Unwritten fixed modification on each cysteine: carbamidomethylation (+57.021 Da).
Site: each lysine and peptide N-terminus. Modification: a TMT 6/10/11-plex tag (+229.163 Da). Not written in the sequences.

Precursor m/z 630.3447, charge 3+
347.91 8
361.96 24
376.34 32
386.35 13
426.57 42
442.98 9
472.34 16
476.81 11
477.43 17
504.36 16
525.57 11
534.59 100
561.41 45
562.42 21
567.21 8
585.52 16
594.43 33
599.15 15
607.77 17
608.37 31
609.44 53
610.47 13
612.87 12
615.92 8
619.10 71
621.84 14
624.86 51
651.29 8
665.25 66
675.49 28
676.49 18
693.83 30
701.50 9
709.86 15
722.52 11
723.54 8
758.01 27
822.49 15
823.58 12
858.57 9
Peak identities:
* 376.34 = y1 +K
* 504.36 = y2 +Q
* 561.41 = y3 +G
* 675.49 = y4 +N
* 822.49 = y5 +F
* 472.34 = b2 +IE
* 585.52 = b3 +L
* 722.52 = b4 +H
* 361.96 = b4^2+
* 426.57 = b5^2+ +E
* 476.81 = b6^2+ +T
* 534.59 = b7^2+ +D
* 607.77 = b8^2+ +F
* 665.25 = b9^2+ +N
* 525.57 = b7-18^2+
* 562.42 = y3 isotope
Putative peptide: IELHETDFNGQK
Match confidence: 0.99
Other possibilities: none
Mods: only the fixed ones; Elemental formula: C78[13C]8H135N19[15N]2O26; Calculated monoisotopic mass: 1888.0096 Da; Mass error: +1.4 ppm; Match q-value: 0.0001; Organism: Homo sapiens; Neutral mass: 1888.012 Da

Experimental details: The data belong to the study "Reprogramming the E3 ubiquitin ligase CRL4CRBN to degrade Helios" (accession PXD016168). The analysed material came from Homo sapiens. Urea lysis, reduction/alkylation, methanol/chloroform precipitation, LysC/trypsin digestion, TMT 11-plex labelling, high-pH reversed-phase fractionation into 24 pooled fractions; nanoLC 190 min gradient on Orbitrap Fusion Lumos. Recorded for this sample: run type: fraction series; strain: Jurkat; material: cells; health: T-cell acute lymphoblastic leukemia cell line; time: 4 hours; tmt channels: vehicle (DMSO) x3, ALV1 1 µM, ALV2 1 µM; fraction: 11. Protease: trypsin. Which instrument and fragmentation? Orbitrap Fusion Lumos and CID. MS2 resolution: low (0.5 m/z tolerance).